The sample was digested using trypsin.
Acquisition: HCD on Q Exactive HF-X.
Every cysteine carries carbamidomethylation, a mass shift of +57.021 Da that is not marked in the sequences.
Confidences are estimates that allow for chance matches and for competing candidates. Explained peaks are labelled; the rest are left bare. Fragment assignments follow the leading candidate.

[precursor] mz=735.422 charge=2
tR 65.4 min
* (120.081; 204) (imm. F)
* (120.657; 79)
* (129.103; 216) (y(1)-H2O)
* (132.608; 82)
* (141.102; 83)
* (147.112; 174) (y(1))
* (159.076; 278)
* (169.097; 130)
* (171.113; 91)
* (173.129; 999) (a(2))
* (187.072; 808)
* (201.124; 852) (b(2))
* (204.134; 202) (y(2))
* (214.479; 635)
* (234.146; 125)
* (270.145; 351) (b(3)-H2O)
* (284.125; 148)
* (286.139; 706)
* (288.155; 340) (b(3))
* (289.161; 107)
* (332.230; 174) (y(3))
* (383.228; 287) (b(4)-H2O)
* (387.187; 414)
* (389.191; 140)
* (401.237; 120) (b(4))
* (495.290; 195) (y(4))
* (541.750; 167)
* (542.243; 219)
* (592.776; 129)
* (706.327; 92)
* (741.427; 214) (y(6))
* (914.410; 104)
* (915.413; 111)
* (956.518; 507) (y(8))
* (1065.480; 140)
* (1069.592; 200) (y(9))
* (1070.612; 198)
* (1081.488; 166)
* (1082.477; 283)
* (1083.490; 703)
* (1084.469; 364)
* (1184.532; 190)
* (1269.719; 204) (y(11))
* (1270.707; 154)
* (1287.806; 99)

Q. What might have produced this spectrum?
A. SISLLSQFVYKGK
Posterior probability: 0.99